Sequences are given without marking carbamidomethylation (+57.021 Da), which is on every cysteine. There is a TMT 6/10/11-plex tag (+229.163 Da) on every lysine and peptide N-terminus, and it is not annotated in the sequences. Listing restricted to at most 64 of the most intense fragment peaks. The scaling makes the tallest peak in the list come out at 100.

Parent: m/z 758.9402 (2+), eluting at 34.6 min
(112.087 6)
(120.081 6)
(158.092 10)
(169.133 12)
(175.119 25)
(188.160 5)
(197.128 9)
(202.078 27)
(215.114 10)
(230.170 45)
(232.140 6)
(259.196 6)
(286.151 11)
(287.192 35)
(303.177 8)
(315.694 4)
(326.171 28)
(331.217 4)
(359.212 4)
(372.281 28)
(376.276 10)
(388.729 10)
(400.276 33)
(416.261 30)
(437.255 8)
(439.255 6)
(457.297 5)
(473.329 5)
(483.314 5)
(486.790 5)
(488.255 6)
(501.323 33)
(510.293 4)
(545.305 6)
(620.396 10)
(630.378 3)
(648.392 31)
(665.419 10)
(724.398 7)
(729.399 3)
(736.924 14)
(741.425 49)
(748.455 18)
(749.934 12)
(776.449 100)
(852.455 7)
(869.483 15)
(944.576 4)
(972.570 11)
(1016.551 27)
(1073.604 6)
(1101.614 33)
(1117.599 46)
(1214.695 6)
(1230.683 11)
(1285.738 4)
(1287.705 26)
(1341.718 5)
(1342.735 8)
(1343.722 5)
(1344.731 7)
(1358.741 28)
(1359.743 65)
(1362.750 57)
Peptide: GITFQPVEIAGR
Posterior probability: 99%
Modified residues: only the fixed ones
Calculated monoisotopic mass: 1515.8612 Da
Mass error: +3.0 ppm
Explained intensity: 70%
Neutral mass: 1515.866 Da
Order not fixed by the main ion series: P6-V7
Marked peaks: [(112.09, "imm R-NH3"), (120.08, "imm F"), (158.09, "y1-NH3"), (169.13, "int. PV-CO"), (175.12, "y1"), (197.13, "int. PV"), (215.11, "y2-NH3"), (230.17, "tag ion"), (232.14, "y2"), (259.20, "a1"), (286.15, "y3-NH3"), (287.19, "b1"), (303.18, "y3"), (326.17, "int. PVE"), (372.28, "a2"), (400.28, "b2"), (416.26, "y4"), (439.26, "int. PVEI"), (473.33, "a3"), (483.31, "b3-H2O"), (501.32, "b3"), (510.29, "int. PVEIA"), (545.31, "y5"), (620.40, "a4"), (630.38, "b4-H2O"), (648.39, "b4"), (724.40, "y7-NH3"), (741.43, "y7"), (748.46, "a5"), (749.93, "precursor-H2O 2+"), (776.45, "b5"), (852.46, "y8-NH3"), (869.48, "y8"), (944.58, "a7"), (972.57, "b7"), (1016.55, "y9"), (1101.61, "b8"), (1117.60, "y10"), (1214.70, "b9"), (1230.68, "y11"), (1285.74, "b10")]

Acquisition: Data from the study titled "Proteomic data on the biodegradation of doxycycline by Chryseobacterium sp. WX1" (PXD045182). Sample species: Chryseobacterium sp. P567. The sample: strain: WX1; material: cells; time: 24 h; medium: doxycycline degradation medium. The sample was digested using trypsin. The fragmentation method was HCD, and the measurements were made on Orbitrap Exploris 480.